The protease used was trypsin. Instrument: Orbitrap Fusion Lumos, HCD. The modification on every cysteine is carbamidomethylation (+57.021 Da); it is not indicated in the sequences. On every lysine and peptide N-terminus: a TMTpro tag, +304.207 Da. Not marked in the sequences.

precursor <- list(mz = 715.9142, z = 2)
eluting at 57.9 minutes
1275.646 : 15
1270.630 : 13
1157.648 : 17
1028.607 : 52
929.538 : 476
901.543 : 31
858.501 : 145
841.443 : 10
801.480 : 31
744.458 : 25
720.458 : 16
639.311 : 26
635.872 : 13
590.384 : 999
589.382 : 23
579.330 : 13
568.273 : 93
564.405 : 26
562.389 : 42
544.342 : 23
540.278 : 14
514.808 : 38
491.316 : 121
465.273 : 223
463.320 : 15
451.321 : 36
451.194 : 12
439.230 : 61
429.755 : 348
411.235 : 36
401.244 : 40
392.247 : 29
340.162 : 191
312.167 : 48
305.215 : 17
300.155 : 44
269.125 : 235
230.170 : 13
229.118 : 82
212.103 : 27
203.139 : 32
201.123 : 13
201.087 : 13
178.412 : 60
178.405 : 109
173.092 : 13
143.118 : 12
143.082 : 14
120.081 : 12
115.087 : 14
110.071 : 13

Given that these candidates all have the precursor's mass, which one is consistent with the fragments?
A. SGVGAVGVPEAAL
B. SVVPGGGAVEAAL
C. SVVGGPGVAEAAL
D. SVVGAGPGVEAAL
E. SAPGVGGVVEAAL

SVVPGGGAVEAAL, listed as B.

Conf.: 0.99
Ions assigned:
internal AA-CO	115.087
internal AA	143.082
internal EA-CO	173.092
internal EA	201.087
internal VE-CO	201.123
y2	203.139
internal PGG	212.103
internal VE	229.118
internal PGGG	269.125
internal AVE	300.155
tag ion	305.215
internal PGGGA	340.162
b1	392.247
internal PGGGAV	439.230
a2	463.320
b2	491.316
a3	562.389
b3	590.384
b5	744.458
b6	801.480
y10	841.443
b7	858.501
a8	901.543
b8	929.538
b9	1028.607
b10	1157.648